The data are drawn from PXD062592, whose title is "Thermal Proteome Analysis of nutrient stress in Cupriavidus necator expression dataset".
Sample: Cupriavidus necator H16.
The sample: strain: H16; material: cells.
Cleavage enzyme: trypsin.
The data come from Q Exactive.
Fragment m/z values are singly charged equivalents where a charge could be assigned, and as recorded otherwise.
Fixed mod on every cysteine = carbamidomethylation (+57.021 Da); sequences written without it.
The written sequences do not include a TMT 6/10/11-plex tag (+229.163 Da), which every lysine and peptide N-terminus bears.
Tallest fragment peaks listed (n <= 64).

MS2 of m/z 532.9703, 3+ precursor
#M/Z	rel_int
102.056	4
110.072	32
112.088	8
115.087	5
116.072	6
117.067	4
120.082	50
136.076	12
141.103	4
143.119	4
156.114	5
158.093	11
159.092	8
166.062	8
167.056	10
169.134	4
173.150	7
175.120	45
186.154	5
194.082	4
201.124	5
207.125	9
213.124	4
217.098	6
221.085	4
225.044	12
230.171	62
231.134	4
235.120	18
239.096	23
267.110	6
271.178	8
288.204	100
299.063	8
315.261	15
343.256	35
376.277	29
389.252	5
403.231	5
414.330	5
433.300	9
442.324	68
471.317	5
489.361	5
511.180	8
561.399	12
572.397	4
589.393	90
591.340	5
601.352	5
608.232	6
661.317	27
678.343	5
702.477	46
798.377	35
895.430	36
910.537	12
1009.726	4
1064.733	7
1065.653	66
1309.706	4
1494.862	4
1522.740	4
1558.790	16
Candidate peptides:
#1 IVFLPHEEDLR	99%
Mods: only the fixed ones | Explained intensity: 69% | Cleavages seen: 9 of 10 | Residues whose order the peaks leave open: none
Peak annotations:
102.056 → Imm-E
110.072 → Imm-H
112.088 → Imm-R-17
120.082 → Imm-F
158.093 → y1-17
175.120 → y1
207.125 → int PH-28
230.171 → tag ion
235.120 → int PH
267.110 → int HE
271.178 → y2-17
288.204 → y2
315.261 → a1
343.256 → b1
403.231 → y3
414.330 → a2
442.324 → b2
511.180 → int HEED
561.399 → a3
589.393 → b3
608.232 → int PHEED
661.317 → y5
702.477 → b4
798.377 → y6
895.430 → y7
1309.706 → b9